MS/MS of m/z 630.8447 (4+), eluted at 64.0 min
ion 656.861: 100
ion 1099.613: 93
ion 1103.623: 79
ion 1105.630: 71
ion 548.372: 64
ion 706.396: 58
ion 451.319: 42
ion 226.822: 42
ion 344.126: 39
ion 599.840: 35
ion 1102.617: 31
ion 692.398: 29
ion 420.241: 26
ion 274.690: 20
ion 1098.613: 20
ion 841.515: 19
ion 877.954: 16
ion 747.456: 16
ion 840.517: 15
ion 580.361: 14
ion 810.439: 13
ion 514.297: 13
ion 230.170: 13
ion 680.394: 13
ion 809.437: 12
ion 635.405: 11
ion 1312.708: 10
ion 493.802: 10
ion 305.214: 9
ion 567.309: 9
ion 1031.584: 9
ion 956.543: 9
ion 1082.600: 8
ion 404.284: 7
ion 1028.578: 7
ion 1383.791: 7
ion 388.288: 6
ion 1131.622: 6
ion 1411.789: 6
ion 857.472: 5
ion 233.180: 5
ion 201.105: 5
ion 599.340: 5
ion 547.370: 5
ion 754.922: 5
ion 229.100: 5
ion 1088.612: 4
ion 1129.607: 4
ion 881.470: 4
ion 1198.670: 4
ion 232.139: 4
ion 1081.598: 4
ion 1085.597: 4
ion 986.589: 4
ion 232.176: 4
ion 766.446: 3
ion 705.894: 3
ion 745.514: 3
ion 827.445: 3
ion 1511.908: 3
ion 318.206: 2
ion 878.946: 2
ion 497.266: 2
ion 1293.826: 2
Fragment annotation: b9^2 656.86 | y2 548.37 | b10^2 706.40 | y1 451.32 | PMD internal 344.13 | b8^2 599.84 | y2^2 274.69 | b13^2 877.95 | b5-17 840.52 | y3 635.41 | b9 1312.71 | b6^2 493.80 | whole tag 305.21 | a10 1383.79 | b10 1411.79 | b11^2 754.92 | y5 881.47 | b8 1198.67 | b6 986.59 | y4 766.45 | y3^2 318.21
Match: [TMTpro]-SRPIVEPDNVPMDMSPK[TMTpro]
P(correct): 0.90
PTMs: a TMTpro tag on the N-terminus and a TMTpro tag on K17
Elemental formula: C97[13C]14H184N24[15N]4O33S2
Calculated mass: 2519.3373 Da
Precursor error: +4.9 ppm
Explained intensity: 42%
Bonds covered: 10 of 16
Residues the ladder does not order: S1-E6, P7-D8

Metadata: The protease used was trypsin. Analysis was carried out on Orbitrap Fusion Lumos.